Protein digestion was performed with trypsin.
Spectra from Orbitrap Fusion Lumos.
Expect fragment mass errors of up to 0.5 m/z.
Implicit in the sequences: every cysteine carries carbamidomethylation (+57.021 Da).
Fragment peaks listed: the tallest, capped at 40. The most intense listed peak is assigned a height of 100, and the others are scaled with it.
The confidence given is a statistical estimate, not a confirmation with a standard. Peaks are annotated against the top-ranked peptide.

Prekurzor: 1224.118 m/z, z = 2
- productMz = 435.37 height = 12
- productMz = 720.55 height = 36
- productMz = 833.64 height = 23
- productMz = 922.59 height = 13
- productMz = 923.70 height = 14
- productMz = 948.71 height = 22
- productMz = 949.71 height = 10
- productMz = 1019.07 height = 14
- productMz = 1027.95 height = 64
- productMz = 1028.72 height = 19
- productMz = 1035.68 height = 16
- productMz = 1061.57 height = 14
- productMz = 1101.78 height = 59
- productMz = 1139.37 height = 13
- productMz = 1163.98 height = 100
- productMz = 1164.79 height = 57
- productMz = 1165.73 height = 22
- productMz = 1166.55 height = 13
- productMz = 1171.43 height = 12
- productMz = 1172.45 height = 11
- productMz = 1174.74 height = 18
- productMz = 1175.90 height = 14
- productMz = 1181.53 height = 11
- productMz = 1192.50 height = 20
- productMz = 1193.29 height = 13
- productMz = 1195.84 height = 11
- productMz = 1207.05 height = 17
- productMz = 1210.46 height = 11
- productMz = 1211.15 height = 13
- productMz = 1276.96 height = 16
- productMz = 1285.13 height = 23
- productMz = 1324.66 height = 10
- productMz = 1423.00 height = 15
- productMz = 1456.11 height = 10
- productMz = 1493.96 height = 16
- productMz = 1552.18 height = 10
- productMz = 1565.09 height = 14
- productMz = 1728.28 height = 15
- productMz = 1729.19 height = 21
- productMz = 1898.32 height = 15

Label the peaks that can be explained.
* 435.37 = y3 +PYR
* 720.55 = y6 +GID
* 833.64 = y7 +L
* 948.71 = y8 +D
* 1061.57 = y9 +L
* 1174.74 = y10 +L
* 1423.00 = y12 +TM[+15.9949]
* 1493.96 = y13 +A
* 1565.09 = y14 +A
* 1027.95 = y18²⁺
* 1728.28 = b15
* 1898.32 = b17 +GI
* 949.71 = y8+i
* 1175.90 = y10+i

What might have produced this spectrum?
VFFPYTQAATM[+15.9949]LLDLGIDPYR (prob. 0.99)

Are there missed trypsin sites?
There are none.

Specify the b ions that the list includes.
b15 and b17.